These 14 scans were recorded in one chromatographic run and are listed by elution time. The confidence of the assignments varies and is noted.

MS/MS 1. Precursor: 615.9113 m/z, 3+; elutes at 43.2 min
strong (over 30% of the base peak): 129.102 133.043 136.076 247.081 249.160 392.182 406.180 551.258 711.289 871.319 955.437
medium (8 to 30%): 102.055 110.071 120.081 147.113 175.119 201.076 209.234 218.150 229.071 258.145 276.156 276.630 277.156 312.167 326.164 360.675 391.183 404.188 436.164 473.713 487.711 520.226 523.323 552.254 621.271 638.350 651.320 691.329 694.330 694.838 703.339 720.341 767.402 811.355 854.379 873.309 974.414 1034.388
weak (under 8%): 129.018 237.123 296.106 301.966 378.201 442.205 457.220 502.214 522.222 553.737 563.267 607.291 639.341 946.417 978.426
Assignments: 175.119 = y1; 404.188 = y3; 551.258 = y4; 711.289 = y5; 871.319 = y6; 436.164 = y6^2+; 1034.388 = y7; 552.254 = b4; 276.630 = b4^2+; 651.320 = b5; 326.164 = b5^2+; 811.355 = b6; 406.180 = b6^2+; 974.414 = b7; 487.711 = b7^2+; 276.156 = b2-18; 946.417 = a7; 102.055 = immonium E; 110.071 = immonium H; 120.081 = immonium F; 133.043 = immonium C(cam); 136.076 = immonium Y
Matches:
* HREEVC[+57.0215]YC[+57.0215]C[+57.0215]FNDR picked at isotope +1 - near certain
PTMs: carbamidomethylation on C6, carbamidomethylation on C8 and carbamidomethylation on C9 | Intensity explained: 45% | Cleavages seen: 8 of 12 | Observed mass: 1844.712 Da (M+1 peak)

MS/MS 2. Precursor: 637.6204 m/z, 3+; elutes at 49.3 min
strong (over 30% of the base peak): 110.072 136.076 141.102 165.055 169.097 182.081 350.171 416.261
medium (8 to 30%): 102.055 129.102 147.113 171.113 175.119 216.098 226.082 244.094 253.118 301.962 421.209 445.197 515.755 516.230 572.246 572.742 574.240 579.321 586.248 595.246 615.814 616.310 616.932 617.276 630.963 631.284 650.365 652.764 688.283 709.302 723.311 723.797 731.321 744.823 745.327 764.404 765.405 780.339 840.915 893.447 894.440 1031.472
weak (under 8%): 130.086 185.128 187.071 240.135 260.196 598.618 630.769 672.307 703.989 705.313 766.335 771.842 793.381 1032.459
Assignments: 182.081 = y1; 253.118 = y2; 350.171 = y3; 421.209 = y4; 445.197 = b3; 574.240 = b4; 688.283 = b5; 595.246 = b9^2+; 652.764 = b10^2+; 709.302 = b11^2+; 744.823 = b12^2+; 780.339 = b13^2+; 586.248 = b9-18^2+; 240.135 = AAP internal; 102.055 = immonium E; 136.076 = immonium Y; 745.327 = b12^2+ isotope
Matches:
* RC[+57.0215]QENKEEDDLAAPAY picked at isotope +2 - near certain
PTMs: carbamidomethylation on C2 | Intensity explained: 35% | Cleavages seen: 10 of 15 | Observed mass: 1909.839 Da (M+2 peak)

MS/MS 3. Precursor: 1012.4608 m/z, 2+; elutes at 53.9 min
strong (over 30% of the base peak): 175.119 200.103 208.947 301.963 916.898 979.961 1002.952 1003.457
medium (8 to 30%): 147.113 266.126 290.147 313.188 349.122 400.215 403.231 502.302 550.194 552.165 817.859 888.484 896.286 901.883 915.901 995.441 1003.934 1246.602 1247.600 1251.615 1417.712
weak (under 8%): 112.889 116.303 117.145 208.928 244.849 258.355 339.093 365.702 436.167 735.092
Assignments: 175.119 = y1; 290.147 = y2; 403.231 = y3; 502.302 = y4; 888.484 = y7; 1246.602 = y10; 349.122 = b3; 915.901 = b16-17^2+; 1002.952 = precursor-17^2+; 1003.457 = precursor-17^2+ isotope; 1247.600 = y10 isotope
Matches:
* SNM[+15.9949]EQGINEDEKEVIDR picked at isotope +2 - likely
* SNM[+15.9949]EQGIN[+0.9840]EDEKEVIDR picked at isotope +1 - long shot
Observed mass: 2022.907 Da (M+2 peak)

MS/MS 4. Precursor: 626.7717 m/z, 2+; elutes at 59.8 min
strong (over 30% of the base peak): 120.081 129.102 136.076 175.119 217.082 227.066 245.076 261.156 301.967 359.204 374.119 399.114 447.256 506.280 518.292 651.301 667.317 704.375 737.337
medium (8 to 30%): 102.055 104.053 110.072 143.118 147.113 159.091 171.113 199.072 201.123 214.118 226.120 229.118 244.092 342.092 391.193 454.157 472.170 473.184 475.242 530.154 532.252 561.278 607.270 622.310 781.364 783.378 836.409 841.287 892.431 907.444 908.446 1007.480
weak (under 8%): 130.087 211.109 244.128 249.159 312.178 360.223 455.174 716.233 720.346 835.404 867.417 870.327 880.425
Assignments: 147.113 = y1; 261.156 = y2; 360.223 = y3; 447.256 = y4; 518.292 = y5; 704.375 = y6; 835.404 = y7; 892.431 = y8; 245.076 = b2; 129.102 = y1-18; 130.087 = y1-17; 244.128 = y2-17; 227.066 = b2-18; 342.092 = b3-18; 399.114 = b4-18; 530.154 = b5-18; 716.233 = b6-18; 102.055 = a1; 217.082 = a2; 104.053 = immonium M; 159.091 = immonium W; 836.409 = y7 isotope
Matches:
* EDDGMWASVNK picked at isotope +1 - near certain
PTMs: none | Intensity explained: 42% | Cleavages seen: 9 of 10 | Observed mass: 1251.529 Da (M+1 peak)

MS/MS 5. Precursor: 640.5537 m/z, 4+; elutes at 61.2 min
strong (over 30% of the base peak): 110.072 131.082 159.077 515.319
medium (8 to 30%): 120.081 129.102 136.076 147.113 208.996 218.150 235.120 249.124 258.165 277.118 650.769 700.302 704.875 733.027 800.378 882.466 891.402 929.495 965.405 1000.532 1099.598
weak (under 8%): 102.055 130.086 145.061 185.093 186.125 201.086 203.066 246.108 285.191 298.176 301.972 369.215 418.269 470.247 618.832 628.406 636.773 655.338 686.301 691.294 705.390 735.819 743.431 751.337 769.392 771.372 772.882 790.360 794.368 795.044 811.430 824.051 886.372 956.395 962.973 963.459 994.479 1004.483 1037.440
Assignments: 147.113 = y1; 218.150 = y2; 418.269 = y4; 515.319 = y5; 258.165 = y5^2+; 628.406 = y6; 743.431 = y7; 929.495 = y9; 1000.532 = y10; 1099.598 = y11; 618.832 = y12^2+; 769.392 = y15^2+; 962.973 = y18^2+; 733.027 = y21^3+; 771.372 = y22^3+; 800.378 = y23^3+; 824.051 = y24^3+; 159.077 = b2; 246.108 = b3; 965.405 = b19^2+; 129.102 = y1-18; 130.086 = y1-17; 956.395 = b19-18^2+; 131.082 = a2; 145.061 = SG internal; 185.093 = PS internal; 186.125 = GK internal; 201.086 = EA internal; 203.066 = SD internal; 298.176 = LPS internal; 369.215 = PSLA internal; 102.055 = immonium E; 110.072 = immonium H
Matches:
* SASDSGKEEEATEHVAGEDLPSLAK picked at isotope +2 - near certain
PTMs: none | Intensity explained: 68% | Cleavages seen: 16 of 24 | Observed mass: 2558.186 Da (M+2 peak)

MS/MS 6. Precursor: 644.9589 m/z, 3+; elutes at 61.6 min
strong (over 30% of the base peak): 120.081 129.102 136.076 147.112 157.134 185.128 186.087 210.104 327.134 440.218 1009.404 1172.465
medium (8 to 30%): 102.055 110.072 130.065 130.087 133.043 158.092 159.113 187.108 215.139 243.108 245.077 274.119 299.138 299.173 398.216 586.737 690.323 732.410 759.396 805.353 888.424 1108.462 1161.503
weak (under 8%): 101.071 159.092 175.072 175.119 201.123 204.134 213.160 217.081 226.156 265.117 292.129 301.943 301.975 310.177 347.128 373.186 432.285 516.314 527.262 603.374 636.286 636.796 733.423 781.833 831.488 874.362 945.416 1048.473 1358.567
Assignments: 147.112 = y1; 204.134 = y2; 398.216 = y4; 527.262 = y5; 690.323 = y6; 805.353 = y7; 1009.404 = y9; 1172.465 = y10; 586.737 = y10^2+; 1358.567 = y12; 781.833 = y14^2+; 874.362 = y16^2+; 185.128 = b2; 299.173 = b3; 129.102 = y1-18; 130.087 = y1-17; 187.108 = y2-17; 1108.462 = y10-64; 157.134 = a2; 158.092 = AN-28 internal; 186.087 = AN internal; 243.108 = NAG internal; 274.119 = GFS-18 internal; 292.129 = GFS internal; 102.055 = immonium E; 110.072 = immonium H; 120.081 = immonium F; 136.076 = immonium Y
Matches:
* LANAGFSVYGM[+15.9949]DYEGHGK picked at isotope +1 - near certain
PTMs: oxidation on M11 | Intensity explained: 61% | Cleavages seen: 12 of 17 | Observed mass: 1931.855 Da (M+1 peak)

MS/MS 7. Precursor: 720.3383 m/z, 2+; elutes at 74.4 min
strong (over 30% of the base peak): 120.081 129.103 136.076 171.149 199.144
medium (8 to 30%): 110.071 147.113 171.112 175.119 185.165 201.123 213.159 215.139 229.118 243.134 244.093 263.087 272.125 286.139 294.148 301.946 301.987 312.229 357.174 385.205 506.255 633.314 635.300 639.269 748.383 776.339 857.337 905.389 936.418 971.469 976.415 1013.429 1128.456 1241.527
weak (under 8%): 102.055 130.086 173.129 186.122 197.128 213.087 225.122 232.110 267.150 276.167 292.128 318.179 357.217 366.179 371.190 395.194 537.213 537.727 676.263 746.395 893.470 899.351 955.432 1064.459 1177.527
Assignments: 147.113 = y1; 294.148 = y2; 395.194 = y3; 639.269 = y5; 857.337 = y6; 1013.429 = y8; 1128.456 = y9; 1241.527 = y10; 199.144 = b2; 312.229 = b3; 129.103 = y1-18; 130.086 = y1-17; 1064.459 = y9-64; 171.149 = a2; 272.125 = DGV internal; 286.139 = IDG internal; 102.055 = immonium E
Matches:
* VVIDGVW[+31.9898]DETM[+15.9949]K - very likely
PTMs: dioxidation on W7 and oxidation on M11 | Intensity explained: 39% | Cleavages seen: 8 of 11 | Observed mass: 1438.662 Da

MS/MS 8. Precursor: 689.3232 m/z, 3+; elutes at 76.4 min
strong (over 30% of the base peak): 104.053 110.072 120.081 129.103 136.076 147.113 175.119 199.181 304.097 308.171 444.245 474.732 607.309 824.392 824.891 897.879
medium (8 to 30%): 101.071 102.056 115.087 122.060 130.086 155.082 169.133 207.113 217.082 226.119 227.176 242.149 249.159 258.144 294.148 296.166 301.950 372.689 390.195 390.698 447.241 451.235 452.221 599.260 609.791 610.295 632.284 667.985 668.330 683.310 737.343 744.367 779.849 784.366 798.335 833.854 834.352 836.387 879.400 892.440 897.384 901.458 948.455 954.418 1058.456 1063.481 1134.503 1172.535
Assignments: 147.113 = y1; 444.245 = y4; 607.309 = y5; 744.367 = y6; 372.689 = y6^2+; 948.455 = y8; 474.732 = y8^2+; 1063.481 = y9; 879.400 = y15^2+; 632.284 = y16^3+; 308.171 = b3; 784.366 = b7; 129.103 = y1-18; 130.086 = y1-17; 258.144 = y2-18; 683.310 = precursor-17^3+; 102.056 = immonium E; 104.053 = immonium M; 110.072 = immonium H; 120.081 = immonium F; 136.076 = immonium Y
Matches:
* LGHSLM[+15.9949]EFADGFHYPAEK picked at isotope +1 - near certain
PTMs: oxidation on M6 | Intensity explained: 48% | Cleavages seen: 9 of 17 | Observed mass: 2064.948 Da (M+1 peak)

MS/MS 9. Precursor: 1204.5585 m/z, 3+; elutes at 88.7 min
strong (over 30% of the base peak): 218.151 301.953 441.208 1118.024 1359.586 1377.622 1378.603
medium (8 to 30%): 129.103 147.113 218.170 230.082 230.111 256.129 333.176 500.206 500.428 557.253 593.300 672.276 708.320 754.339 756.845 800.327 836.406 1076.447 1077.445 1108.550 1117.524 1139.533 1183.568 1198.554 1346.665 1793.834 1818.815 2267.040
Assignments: 147.113 = y1; 218.151 = y2; 333.176 = y3; 593.300 = y5; 708.320 = y6; 836.406 = y7; 1139.533 = y10; 1793.834 = y16; 1117.524 = y21^2+; 557.253 = b6; 672.276 = b7; 800.327 = b9; 1076.447 = b11; 1377.622 = b14; 129.103 = y1-18; 1359.586 = b14-18; 1198.554 = precursor-17^3+; 256.129 = PGT internal; 441.208 = PGTAN internal; 1077.445 = b11 isotope; 1118.024 = y21^2+ isotope
Matches:
* GTFGGHDGAFETSLPGTANPTDLLDSTDKDM[+15.9949]LDAK picked at isotope +1 - likely
* GTFGGHDGAFETSLPGTAN[+0.9840]PTDLLDSTDKDM[+15.9949]LDAK - long shot
Observed mass: 3610.654 Da (M+1 peak)

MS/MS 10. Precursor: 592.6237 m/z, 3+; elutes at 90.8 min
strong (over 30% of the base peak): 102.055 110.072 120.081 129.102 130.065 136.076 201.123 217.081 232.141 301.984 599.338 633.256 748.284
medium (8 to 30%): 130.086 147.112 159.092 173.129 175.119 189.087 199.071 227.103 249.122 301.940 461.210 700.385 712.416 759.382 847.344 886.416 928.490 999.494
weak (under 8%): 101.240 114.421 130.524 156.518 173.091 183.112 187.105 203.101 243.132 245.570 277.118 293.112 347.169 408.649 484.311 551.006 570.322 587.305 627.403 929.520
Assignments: 175.119 = y1; 232.141 = y2; 347.169 = y3; 461.210 = y4; 633.256 = y6; 748.284 = y7; 847.344 = y8; 599.338 = b5; 712.416 = b6; 928.490 = b8; 201.123 = a2; 484.311 = IKEI internal; 102.055 = immonium E
Matches:
* DIKEIISEVDGDNDGR picked at isotope +1 - near certain
PTMs: none | Intensity explained: 38% | Cleavages seen: 9 of 15 | Observed mass: 1774.849 Da (M+1 peak)

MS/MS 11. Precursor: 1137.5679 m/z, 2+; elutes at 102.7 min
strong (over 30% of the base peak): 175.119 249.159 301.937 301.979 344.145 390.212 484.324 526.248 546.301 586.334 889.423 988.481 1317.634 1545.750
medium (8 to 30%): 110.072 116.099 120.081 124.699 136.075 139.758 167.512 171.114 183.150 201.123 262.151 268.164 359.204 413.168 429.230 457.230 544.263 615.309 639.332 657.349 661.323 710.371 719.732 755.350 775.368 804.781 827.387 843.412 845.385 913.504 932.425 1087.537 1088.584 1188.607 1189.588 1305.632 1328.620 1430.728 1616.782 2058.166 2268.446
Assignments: 175.119 = y1; 262.151 = y2; 390.212 = y4; 546.301 = y6; 661.323 = y7; 775.368 = y8; 889.423 = y9; 988.481 = y10; 1087.537 = y11; 1188.607 = y12; 1317.634 = y13; 1430.728 = y14; 1545.750 = y15; 1616.782 = y16; 344.145 = b3; 457.230 = b4; 544.263 = b5; 657.349 = b6; 843.412 = b8; 526.248 = b5-18; 639.332 = b6-18; 710.371 = b7-18; 201.123 = a2
Matches:
* LDDISIADIETVVNNN[+0.9840]GVGASR picked at isotope +1 - very likely
PTMs: deamidation on N16 | Intensity explained: 55% | Cleavages seen: 17 of 21 | Observed mass: 2273.121 Da (M+1 peak)

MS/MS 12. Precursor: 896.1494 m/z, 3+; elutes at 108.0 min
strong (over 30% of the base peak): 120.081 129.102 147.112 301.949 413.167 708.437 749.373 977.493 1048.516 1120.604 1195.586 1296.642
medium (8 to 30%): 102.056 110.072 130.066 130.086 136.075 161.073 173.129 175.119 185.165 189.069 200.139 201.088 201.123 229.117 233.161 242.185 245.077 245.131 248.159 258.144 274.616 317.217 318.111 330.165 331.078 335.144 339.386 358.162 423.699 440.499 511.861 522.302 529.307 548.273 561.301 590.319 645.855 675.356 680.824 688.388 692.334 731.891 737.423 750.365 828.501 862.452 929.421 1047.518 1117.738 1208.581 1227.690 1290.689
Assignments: 147.112 = y1; 248.159 = y2; 692.334 = y6; 749.373 = y7; 862.452 = y8; 977.493 = y9; 1048.516 = y10; 1195.586 = y11; 1296.642 = y12; 708.437 = b6; 1120.604 = b10; 1290.689 = b12; 645.855 = b12^2+; 129.102 = y1-18; 130.086 = y1-17; 175.119 = b3-18^2+; 173.129 = VT-28 internal; 201.123 = VT internal; 229.117 = EV internal; 245.077 = N[+0.9840]E internal; 258.144 = GVT internal; 358.162 = N[+0.9840]EI internal; 413.167 = PAN[+0.9840]E internal; 102.056 = immonium E; 120.081 = immonium F
Matches:
* IRPEVIPAN[+0.9840]EIGVTFADIGSLDETK picked at isotope +1 - very likely
PTMs: deamidation on N9 | Intensity explained: 60% | Cleavages seen: 12 of 24 | Observed mass: 2685.426 Da (M+1 peak)

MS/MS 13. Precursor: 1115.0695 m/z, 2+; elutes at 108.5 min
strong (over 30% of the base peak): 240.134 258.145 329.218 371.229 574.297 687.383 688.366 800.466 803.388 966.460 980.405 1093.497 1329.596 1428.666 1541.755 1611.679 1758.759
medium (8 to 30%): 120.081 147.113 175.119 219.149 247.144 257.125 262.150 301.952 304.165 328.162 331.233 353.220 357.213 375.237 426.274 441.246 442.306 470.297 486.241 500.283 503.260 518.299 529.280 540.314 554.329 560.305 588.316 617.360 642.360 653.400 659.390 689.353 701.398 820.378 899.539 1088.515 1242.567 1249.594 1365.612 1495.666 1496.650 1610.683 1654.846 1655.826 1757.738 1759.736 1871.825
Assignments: 147.113 = y1; 331.233 = y3; 560.305 = y5; 688.366 = y7; 803.388 = y8; 966.460 = y9; 1242.567 = y11; 1329.596 = y12; 1428.666 = y13; 1541.755 = y14; 1654.846 = y15; 247.144 = b2; 304.165 = b3; 503.260 = b5; 574.297 = b6; 687.383 = b7; 800.466 = b8; 899.539 = b9; 486.241 = b5-17; 219.149 = a2; 659.390 = a7; 257.125 = GAQ internal; 328.162 = GAQA internal; 426.274 = QALL internal; 120.081 = immonium F
Matches:
* FVGAQALLVSEFYN[+0.9840]GANDLAK picked at isotope +1 - very likely
PTMs: deamidation on N14 | Intensity explained: 49% | Cleavages seen: 14 of 20 | Observed mass: 2228.124 Da (M+1 peak)

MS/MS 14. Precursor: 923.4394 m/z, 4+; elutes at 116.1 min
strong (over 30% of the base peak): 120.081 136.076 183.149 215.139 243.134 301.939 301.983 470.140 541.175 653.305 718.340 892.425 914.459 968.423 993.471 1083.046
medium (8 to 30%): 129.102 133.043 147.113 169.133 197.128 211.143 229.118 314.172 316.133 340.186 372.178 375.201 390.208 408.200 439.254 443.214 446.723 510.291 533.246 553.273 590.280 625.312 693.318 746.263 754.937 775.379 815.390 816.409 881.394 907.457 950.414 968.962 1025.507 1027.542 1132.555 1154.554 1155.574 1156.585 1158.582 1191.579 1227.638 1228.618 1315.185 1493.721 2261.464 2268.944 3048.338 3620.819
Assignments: 147.113 = y1; 892.425 = y7; 446.723 = y7^2+; 993.471 = y8; 1493.721 = y12; 1083.046 = y18^2+; 1191.579 = y20^2+; 653.305 = b5; 881.394 = b7; 968.423 = b8; 533.246 = b9^2+; 129.102 = y1-18; 1025.507 = y17-18^2+; 1154.554 = y19-17^2+; 950.414 = b8-18; 625.312 = a5; 316.133 = PMS internal; 340.186 = PLE internal; 375.201 = VFQ internal; 120.081 = immonium F; 133.043 = immonium C(cam); 136.076 = immonium Y
Matches:
* WTEHVPMSPLEGC[+57.0215]PTVFQVIC[+57.0215]NLTPGYHQYK picked at isotope +2 - very likely
PTMs: carbamidomethylation on C13 and carbamidomethylation on C21 | Intensity explained: 44% | Cleavages seen: 10 of 30 | Observed mass: 3689.728 Da (M+2 peak)

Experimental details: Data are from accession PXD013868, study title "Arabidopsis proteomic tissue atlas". Species of origin: Arabidopsis thaliana. Conditions of this sample: strain: Columbia-0; genotype: wild type. Peptides were generated by digestion with trypsin. The fragmentation method was HCD, and the measurements were made on Q Exactive HF.